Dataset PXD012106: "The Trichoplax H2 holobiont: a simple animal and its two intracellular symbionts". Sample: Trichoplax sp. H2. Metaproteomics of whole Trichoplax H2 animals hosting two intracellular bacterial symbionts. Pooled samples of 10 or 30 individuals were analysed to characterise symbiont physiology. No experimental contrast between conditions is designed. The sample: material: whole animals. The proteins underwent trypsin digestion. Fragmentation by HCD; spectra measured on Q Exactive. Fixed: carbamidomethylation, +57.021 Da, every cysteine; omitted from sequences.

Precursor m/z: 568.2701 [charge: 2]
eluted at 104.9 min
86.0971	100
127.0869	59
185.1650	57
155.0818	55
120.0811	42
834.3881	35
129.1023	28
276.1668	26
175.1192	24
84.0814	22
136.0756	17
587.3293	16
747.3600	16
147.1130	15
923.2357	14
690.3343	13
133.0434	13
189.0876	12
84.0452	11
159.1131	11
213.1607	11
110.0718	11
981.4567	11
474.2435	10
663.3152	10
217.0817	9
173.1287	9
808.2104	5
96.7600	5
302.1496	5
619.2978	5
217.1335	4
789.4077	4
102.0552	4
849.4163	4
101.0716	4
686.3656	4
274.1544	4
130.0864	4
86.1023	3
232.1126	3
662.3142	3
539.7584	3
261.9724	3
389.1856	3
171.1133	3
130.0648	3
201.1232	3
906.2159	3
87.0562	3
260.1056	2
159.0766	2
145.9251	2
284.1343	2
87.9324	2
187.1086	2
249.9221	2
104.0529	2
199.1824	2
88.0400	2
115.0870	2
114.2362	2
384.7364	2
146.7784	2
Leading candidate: GPFSCLNNAR
Posterior probability: 0.99
Molecular formula: C47H74N16O15S | Calculated mass: 1134.5240 Da | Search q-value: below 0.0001 | Protein match: glutaryl-CoA dehydrogenase (ETF) (TRIADDRAFT_63329, B3S1G0) | Location: 205-214 | Order taken from the database: N7-A9
Fragment ions:
86.0971	100 <imm(L/I)>
127.0869	59 <a2>
185.1650	57 <?>
155.0818	55 <b2>
120.0811	42 <imm(F)>
834.3881	35 <y7>
129.1023	28 <?>
276.1668	26 <?>
175.1192	24 <y1>
84.0814	22 <?>
136.0756	17 <?>
587.3293	16 <y5>
747.3600	16 <y6>
147.1130	15 <?>
923.2357	14 <?>
690.3343	13 <?>
133.0434	13 <imm(C(cam))>
189.0876	12 <?>
84.0452	11 <?>
159.1131	11 <?>
213.1607	11 <?>
110.0718	11 <?>
981.4567	11 <y8>
474.2435	10 <y4>
663.3152	10 <?>
217.0817	9 <?>
173.1287	9 <?>
808.2104	5 <?>
96.7600	5 <?>
302.1496	5 <b3>
619.2978	5 <?>
217.1335	4 <?>
789.4077	4 <?>
102.0552	4 <?>
849.4163	4 <?>
101.0716	4 <?>
686.3656	4 <?>
274.1544	4 <a3>
130.0864	4 <?>
86.1023	3 <?>
232.1126	3 <?>
662.3142	3 <?>
539.7584	3 <y9++>
261.9724	3 <?>
389.1856	3 <b4>
171.1133	3 <?>
130.0648	3 <?>
201.1232	3 <?>
906.2159	3 <?>
87.0562	3 <imm(N)>
260.1056	2 <?>
159.0766	2 <?>
145.9251	2 <?>
284.1343	2 <?>
87.9324	2 <?>
187.1086	2 <?>
249.9221	2 <?>
104.0529	2 <?>
199.1824	2 <?>
88.0400	2 <?>
115.0870	2 <?>
114.2362	2 <?>
384.7364	2 <?>
146.7784	2 <?>